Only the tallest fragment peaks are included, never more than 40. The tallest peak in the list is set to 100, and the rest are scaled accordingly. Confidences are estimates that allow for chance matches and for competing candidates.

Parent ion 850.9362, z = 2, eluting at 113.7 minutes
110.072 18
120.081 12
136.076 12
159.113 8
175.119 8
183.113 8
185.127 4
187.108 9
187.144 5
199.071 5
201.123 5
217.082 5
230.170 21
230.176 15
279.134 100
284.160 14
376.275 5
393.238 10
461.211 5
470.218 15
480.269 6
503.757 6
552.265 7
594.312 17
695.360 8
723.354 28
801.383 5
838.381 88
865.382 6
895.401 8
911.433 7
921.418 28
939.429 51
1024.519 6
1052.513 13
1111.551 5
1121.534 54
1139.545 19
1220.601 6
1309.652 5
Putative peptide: (tmt)-YSNEDTLSVALPY [99%]
Modifications: a TMT 6/10/11-plex tag on the N-terminus; Elemental formula: C74[13C]4H118N15[15N]O26; Calculated mass: 1699.8508 Da; Precursor mass error: +4.2 ppm; Share of listed intensity explained: 80%; Bond coverage: 10 of 12; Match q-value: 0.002; Source protein: Elongation factor 1-gamma (EEF1G, P26641); Taxon: Homo sapiens; Neutral mass: 1699.858 Da; Cleavage: one end was not made by the enzyme
Peak assignments: 279.13 is y2, 838.38 is b5, 1121.53 is b8-H2O, 939.43 is b6, 723.35 is b4, 921.42 is b6-H2O, 230.17 is intact tag, 1139.55 is b8, 594.31 is b3, 1052.51 is b7, 136.08 is imm Y, 393.24 is b1, 187.11 is int(SV), 183.11 is int(LS-H2O), 695.36 is a4, 159.11 is int(SV-CO), 911.43 is a6, 1024.52 is a7, 1220.60 is b9-H2O, 480.27 is b2, 199.07 is int(DT-H2O), 217.08 is int(DT), 1309.65 is b10, 1111.55 is a8, 201.12 is int(LS), 185.13 is int(AL)

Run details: The origin of the sample is Homo sapiens. Sample conditions: run type: fraction series; material: cells; fraction: 2. Peptides were generated by digestion with trypsin. Note that the data were acquired on Q Exactive HF with HCD fragmentation.